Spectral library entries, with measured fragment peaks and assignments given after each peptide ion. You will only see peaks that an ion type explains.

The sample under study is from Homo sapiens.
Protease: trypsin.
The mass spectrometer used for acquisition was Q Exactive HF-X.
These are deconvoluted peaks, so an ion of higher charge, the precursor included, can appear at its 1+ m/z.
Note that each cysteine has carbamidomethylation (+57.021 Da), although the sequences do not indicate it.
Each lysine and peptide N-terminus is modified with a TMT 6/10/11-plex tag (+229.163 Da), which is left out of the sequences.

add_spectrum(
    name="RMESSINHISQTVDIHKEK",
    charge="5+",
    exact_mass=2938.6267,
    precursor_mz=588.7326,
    peak_list=[(101.071, 5, "imm(Q)"), (110.072, 73, "imm(H)"), (230.171, 70, "whole tag"), (376.277, 17, "y1"), (505.319, 8, "y2"), (663.914, 4, "y7²⁺"), (820.421, 4, "b5"), (862.580, 9, "y3"), (905.510, 6, "a6"), (933.505, 10, "b6"), (999.638, 23, "y4"), (1019.552, 5, "a7"), (1047.548, 100, "b7"), (1112.722, 19, "y5"), (1156.613, 21, "a8"), (1167.582, 6, "b8-NH3"), (1184.607, 37, "b8"), (1227.750, 15, "y6"), (1367.707, 3, "b10-NH3"), (1384.722, 6, "b10"), (1427.866, 11, "y8"), (1538.900, 3, "y9-NH3"), (1624.944, 4, "y10-H2O"), (1642.957, 25, "y10")]
)
Confidence in the match: confident

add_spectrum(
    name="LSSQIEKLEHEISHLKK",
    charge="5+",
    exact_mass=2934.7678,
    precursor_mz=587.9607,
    peak_list=[(101.071, 6, "imm(Q)"), (102.055, 12, "imm(E)"), (110.072, 80, "imm(H)"), (173.129, 5, "int IS-CO"), (201.124, 7, "int IS"), (225.099, 5, "int SH"), (230.171, 80, "whole tag"), (239.115, 5, "int EH-CO"), (249.099, 7, "int EH-H2O"), (267.110, 15, "int EH"), (315.260, 4, "a1"), (343.255, 9, "b1"), (376.277, 26, "y1"), (430.288, 10, "b2"), (459.315, 8, "int EK-CO"), (487.309, 14, "int EK"), (499.309, 5, "b3-H2O"), (517.320, 11, "b3"), (584.561, 7, "parent-NH3⁵⁺"), (584.761, 7, "parent-NH3⁵⁺+i"), (600.394, 15, "int IEK"), (627.368, 6, "b4-H2O"), (645.379, 42, "b4"), (730.464, 21, "a5"), (733.536, 18, "y2"), (758.463, 11, "b5"), (846.620, 37, "y3"), (887.506, 6, "b6"), (983.679, 48, "y4"), (1052.700, 4, "y5-H2O"), (1070.712, 100, "y5"), (1183.797, 73, "y6"), (1216.770, 8, "a7"), (1227.735, 5, "b7-NH3"), (1244.766, 61, "b7"), (1294.832, 11, "y7-H2O"), (1312.840, 46, "y7"), (1329.855, 10, "a8"), (1357.850, 32, "b8"), (1449.899, 43, "y8"), (1469.877, 5, "b9-NH3"), (1486.893, 96, "b9"), (1578.946, 13, "y9"), (1595.960, 12, "a10"), (1623.953, 45, "b10"), (1725.000, 8, "a11"), (1752.995, 40, "b11"), (1866.077, 4, "b12"), (1935.099, 5, "b13-H2O"), (2049.283, 11, "y11"), (2178.329, 12, "y12"), (2291.412, 6, "y13"), (2593.533, 4, "y16")]
)
Confidence in the match: confident